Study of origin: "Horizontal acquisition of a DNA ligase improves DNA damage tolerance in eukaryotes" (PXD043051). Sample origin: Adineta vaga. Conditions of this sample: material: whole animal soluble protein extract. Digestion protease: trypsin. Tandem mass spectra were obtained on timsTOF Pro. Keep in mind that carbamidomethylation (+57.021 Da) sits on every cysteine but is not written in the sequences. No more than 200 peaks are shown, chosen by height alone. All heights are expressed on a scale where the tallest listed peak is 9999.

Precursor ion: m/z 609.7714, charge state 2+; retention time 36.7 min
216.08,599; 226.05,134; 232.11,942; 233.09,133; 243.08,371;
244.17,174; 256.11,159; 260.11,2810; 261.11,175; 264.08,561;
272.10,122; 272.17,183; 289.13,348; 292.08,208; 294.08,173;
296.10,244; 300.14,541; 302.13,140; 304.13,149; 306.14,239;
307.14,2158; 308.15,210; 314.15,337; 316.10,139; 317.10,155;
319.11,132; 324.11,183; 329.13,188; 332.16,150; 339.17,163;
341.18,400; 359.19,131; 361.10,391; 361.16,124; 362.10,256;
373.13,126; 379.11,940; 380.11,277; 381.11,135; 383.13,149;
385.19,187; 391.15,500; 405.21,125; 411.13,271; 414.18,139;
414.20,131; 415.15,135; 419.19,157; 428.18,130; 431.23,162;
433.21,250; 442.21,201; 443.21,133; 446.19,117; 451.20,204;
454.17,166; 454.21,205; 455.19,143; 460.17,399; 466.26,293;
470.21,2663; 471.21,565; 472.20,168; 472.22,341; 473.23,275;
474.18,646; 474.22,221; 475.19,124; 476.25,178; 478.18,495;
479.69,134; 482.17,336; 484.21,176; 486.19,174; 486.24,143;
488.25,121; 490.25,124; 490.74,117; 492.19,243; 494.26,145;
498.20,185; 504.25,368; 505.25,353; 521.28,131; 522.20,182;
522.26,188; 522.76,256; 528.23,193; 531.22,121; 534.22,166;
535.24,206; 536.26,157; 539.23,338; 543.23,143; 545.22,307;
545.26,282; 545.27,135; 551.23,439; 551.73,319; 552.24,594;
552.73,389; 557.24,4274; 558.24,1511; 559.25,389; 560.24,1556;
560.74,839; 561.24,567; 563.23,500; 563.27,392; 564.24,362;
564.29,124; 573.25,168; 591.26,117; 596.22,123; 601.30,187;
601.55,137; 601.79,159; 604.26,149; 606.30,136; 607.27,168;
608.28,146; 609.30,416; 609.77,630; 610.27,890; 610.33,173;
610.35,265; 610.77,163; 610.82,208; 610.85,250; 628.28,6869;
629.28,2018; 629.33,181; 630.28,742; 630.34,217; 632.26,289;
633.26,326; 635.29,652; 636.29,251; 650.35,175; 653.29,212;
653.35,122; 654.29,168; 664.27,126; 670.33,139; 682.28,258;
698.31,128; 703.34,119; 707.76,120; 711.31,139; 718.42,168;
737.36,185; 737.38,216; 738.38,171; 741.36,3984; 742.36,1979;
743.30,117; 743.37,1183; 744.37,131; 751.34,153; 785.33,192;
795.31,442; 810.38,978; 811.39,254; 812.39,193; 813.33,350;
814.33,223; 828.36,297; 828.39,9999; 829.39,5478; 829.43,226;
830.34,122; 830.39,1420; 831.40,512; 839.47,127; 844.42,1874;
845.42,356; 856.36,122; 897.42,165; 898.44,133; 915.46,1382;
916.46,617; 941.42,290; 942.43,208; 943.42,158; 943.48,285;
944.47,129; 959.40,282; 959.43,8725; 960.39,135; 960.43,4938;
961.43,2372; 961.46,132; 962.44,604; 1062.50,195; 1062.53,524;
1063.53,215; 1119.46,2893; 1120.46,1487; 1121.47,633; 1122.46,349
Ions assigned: 307.14 [y2]; 470.21 [y3]; 557.24 [y4]; 628.28 [y5]; 741.36 [y6]; 828.39 [y7]; 959.43 [y8]; 1119.46 [y9]; 560.24 [y9^2]; 260.11 [b2]; 391.15 [b3]; 478.18 [b4]; 591.26 [b5]; 289.13 [y2-H2O]; 539.23 [y4-H2O]; 810.38 [y7-H2O]; 941.42 [y8-H2O]; 551.23 [y9-H2O^2]; 551.73 [y9-NH3^2]; 460.17 [b4-H2O]; 573.25 [b5-H2O]; 232.11 [a2]; 563.27 [a5]; 609.77 [p^2]; 264.08 [int(CM-CO)]; 292.08 [int(CM)]; 314.15 [int(MSL-H2O)]; 332.16 [int(MSL)]; 359.19 [int(SLAS)]; 361.10 [int(CMS-H2O)]; 379.11 [int(CMS)]; 411.13 [int(SYC)]; 482.17 [int(ASYC)]; 492.19 [int(CMSL)]; 308.15 [y2 iso1]; 380.11 [int(CMS) iso1]; 471.21 [y3 iso1]; 472.22 [y3 iso2]; 558.24 [y4 iso1]; 560.74 [y9^2 iso1]; 561.24 [y9^2 iso2]; 629.28 [y5 iso1]; 742.36 [y6 iso1]; 743.37 [y6 iso2]; 744.37 [y6 iso3]; 811.39 [y7-H2O iso1]; 812.39 [y7-H2O iso2]; 829.39 [y7 iso1]; 830.39 [y7 iso2]; 831.40 [y7 iso3]; 960.43 [y8 iso1]; 961.43 [y8 iso2]; 962.44 [y8 iso3]; 1120.46 [y9 iso1]; 1121.47 [y9 iso2]
Candidates, best first:
#1 VCMSLASYCK (confidence 0.99)
Modifications: only the fixed ones; Chemical formula: C50H83N13O16S3; Calculated monoisotopic mass: 1217.5243 Da; Intensity explained: 70%; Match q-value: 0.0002; Measured neutral mass: 1217.528 Da